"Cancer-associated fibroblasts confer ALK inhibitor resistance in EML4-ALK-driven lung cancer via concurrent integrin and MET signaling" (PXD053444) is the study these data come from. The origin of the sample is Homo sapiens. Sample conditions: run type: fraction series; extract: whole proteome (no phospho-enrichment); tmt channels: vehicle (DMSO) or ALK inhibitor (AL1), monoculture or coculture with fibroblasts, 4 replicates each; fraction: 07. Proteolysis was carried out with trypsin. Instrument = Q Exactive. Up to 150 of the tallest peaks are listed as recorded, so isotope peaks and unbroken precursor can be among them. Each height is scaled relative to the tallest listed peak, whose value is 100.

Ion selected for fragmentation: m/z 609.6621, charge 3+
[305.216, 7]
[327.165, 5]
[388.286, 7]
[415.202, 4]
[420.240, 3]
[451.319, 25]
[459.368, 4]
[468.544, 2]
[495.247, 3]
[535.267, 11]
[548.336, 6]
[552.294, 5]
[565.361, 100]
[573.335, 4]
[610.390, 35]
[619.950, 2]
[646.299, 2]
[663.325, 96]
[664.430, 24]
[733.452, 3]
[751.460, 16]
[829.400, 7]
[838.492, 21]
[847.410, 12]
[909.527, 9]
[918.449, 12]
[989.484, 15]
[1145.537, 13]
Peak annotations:
327.17 internal PSAA
420.24 b1
451.32 y1
535.27 b2
548.34 y2-NH3
565.36 y2
646.30 b3-NH3
663.33 b3
664.43 y3
733.45 y4-H2O
751.46 y4
829.40 b5-H2O
838.49 y5
847.41 b5
909.53 y6
918.45 b6
989.48 b7
1145.54 b9-H2O
Peptide call: (+304.21)-DDQPSAASSVNK(+304.21) [firm, 99%]
Modifications: a TMTpro tag on the N-terminus and a TMTpro tag on K12
Calculated monoisotopic mass: 1825.9667 Da
Precursor error: -1.2 ppm
Matched intensity: 84%
Backbone bonds with an ion: 10 of 11
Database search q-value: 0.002
Source protein: Rho family-interacting cell polarization regulator 1 (RIPOR1, Q6ZS17)
Residues: 326-337
Taxon: Homo sapiens